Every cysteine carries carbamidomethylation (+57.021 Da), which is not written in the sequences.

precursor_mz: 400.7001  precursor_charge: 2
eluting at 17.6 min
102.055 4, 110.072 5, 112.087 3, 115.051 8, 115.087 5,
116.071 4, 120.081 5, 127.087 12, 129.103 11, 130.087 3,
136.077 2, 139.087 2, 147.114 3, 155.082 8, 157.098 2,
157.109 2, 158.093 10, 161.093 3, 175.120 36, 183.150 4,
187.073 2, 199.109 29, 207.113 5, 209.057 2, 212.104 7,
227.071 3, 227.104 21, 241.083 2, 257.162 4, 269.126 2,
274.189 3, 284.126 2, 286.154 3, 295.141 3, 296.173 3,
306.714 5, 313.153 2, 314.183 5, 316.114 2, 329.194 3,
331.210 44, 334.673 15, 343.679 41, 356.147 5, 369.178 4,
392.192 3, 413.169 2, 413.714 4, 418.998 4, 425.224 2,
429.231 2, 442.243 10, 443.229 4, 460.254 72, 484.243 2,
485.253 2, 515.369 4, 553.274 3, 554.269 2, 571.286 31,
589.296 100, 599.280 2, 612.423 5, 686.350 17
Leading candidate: GGPEEGVR
Confidence: 99%
Modified residues: none | Mass error: +4.0 ppm | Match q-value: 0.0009 | From protein: Nuclear receptor coactivator 5 (NCOA5, Q9HCD5) | Taxon: Homo sapiens | Measured neutral mass: 799.386 Da
Peak identities:
102.06: immonium E
112.09: immonium R-NH3
115.05: b2
127.09: internal GP-CO
129.10: internal GV-CO
155.08: internal GP
157.10: internal GV
157.11: y1-H2O
158.09: y1-NH3
175.12: y1
187.07: internal EG
199.11: internal PE-CO
212.10: b3
227.10: internal PE
257.16: y2-NH3
274.19: y2
284.13: internal GPE
314.18: y3-NH3
316.11: internal EEG
331.21: y3
334.67: y6-H2O²⁺
343.68: y6²⁺
356.15: internal PEE
413.17: internal GPEE
442.24: y4-H2O
443.23: y4-NH3
460.25: y4
571.29: y5-H2O
589.30: y5
686.35: y6

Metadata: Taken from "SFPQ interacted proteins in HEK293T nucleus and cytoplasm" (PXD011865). Biological source: Homo sapiens. The study examines how the splicing factor SFPQ supports EMCV replication, including its relocation to the cytoplasm and interaction with ribosomal proteins. Endogenous SFPQ was immunoprecipitated from nuclear and cytoplasmic fractions of HEK293T cells, and interacting proteins were identified by mass spectrometry. The sample: strain: HEK293T; material: nuclear fraction; extract: anti-SFPQ immunoprecipitation. The digest was prepared with trypsin. Instrument and fragmentation method: LTQ Orbitrap Elite, HCD.